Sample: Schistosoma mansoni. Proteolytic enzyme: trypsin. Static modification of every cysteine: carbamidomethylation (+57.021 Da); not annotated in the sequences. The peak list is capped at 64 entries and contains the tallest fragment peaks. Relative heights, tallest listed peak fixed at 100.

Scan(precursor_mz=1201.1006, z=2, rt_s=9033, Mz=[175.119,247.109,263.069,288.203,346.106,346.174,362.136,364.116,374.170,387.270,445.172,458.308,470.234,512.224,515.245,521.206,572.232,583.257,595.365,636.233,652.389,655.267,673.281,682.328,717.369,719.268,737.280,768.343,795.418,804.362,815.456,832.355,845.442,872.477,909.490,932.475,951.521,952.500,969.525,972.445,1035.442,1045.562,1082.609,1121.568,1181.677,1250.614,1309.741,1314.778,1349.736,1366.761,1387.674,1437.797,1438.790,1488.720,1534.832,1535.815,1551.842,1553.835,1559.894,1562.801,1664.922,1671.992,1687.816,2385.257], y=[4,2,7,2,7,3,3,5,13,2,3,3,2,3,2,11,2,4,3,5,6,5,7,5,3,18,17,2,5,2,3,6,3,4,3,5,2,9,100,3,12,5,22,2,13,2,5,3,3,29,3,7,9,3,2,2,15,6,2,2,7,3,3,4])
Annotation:
175.119  y1
288.203  y2
387.270  y3
458.308  y4
595.365  y5
652.389  y6
815.456  y7
872.477  y8
969.525  y9
1082.609  y10
1181.677  y11
1309.741  y12
1366.761  y13
1437.797  y14
1551.842  y15
1664.922  y16
374.170  b3
521.206  b4
636.233  b5
737.280  b6
1035.442  b9
972.445  b18^2
952.500  y9-17
1349.736  y13-17
572.232  b5-64
673.281  b6-64
719.268  b6-18
832.355  b7-18
247.109  a2
346.174  a3
263.069  M(ox)D internal
346.106  M(ox)DT-18 internal
362.136  VM(ox)D internal
364.116  M(ox)DT internal
512.224  PGYGH internal
1438.790  y14+i
Match: (pyro)-QYVM(ox)DTLNAGQVIPGYGHAVLR
Confidence: 99%
Mass error: -1.2 ppm | Explained intensity: 80% | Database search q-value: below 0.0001 | From protein: Citrate synthase (A0A3Q0KVH9) | Order not fixed by the main ion series: Q1-V3